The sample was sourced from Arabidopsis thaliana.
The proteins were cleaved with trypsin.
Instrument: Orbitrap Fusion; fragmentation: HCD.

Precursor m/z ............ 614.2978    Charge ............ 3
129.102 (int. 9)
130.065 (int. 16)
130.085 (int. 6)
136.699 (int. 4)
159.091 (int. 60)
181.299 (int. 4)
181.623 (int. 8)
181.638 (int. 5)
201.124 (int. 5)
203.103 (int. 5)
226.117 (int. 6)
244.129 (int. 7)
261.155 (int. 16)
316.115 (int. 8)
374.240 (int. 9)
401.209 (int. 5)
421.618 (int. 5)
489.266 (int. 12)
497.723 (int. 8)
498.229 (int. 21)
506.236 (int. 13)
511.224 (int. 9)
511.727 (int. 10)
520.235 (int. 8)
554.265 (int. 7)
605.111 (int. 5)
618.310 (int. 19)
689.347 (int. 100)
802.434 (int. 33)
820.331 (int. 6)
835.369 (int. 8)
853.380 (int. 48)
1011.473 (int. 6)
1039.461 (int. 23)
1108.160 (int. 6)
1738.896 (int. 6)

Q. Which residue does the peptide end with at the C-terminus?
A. K, lysine.

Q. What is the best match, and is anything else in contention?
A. TTAHSPSGNWLAEDLNK (prob. 0.99)

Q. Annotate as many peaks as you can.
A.
129.102 → y1-18
130.085 → y1-17
159.091 → imm(W)
203.103 → b2
244.129 → y2-17
261.155 → y2
316.115 → internal AED
374.240 → y3
489.266 → y4
498.229 → b5
511.224 → b10-18^2
511.727 → b10-18^2 isotope
520.235 → b10^2
618.310 → y5
689.347 → y6
802.434 → y7
835.369 → b9-18
853.380 → b9
1039.461 → b10

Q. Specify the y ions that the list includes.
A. y2, y3, y4, y5, y6 and y7.